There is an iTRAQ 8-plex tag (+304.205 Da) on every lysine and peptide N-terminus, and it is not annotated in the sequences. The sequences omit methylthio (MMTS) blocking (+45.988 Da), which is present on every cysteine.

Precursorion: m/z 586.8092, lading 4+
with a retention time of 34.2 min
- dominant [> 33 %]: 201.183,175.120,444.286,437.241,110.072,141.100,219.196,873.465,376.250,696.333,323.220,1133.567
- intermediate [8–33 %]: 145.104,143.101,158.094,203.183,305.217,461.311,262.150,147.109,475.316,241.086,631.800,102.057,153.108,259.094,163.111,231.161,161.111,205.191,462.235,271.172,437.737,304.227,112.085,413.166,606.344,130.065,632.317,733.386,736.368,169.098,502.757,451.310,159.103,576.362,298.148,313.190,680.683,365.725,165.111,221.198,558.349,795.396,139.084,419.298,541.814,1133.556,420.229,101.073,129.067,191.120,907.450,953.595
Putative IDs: {"RPAEDMEEEQAFKR": 0.99}
PTMs: only the fixed ones; Formula: C86[13C]14H162N28[15N]2O32S; Calculated monoisotopic mass: 2343.2103 Da; Bond coverage: 7 of 13; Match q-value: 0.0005; Protein: Heterogeneous nuclear ribonucleoprotein K (HNRNPK, P61978); Location: 22-35; Neutral mass: 2343.208 Da; Order not shown by the fragments: P2-D5, Q10-K13
Peak assignments: 158.094 y1-NH3; 175.120 y1; 231.161 b1++; 271.172 b2-NH3++; 413.166 PAED internal; 437.241 b5++; 461.311 b1; 502.757 b6++; 541.814 y6++; 606.344 y7++; 631.800 b8++; 696.333 b9++; 736.368 y9++; 873.465 b5; 953.595 y5; 1133.556 b7

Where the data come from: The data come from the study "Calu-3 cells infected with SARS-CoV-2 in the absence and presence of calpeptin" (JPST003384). Sample source (organism): Homo sapiens. Conditions of this sample: strain: Calu-3; material: cells. The proteins had been digested by trypsin. Mass spectrometer: TripleTOF 5600.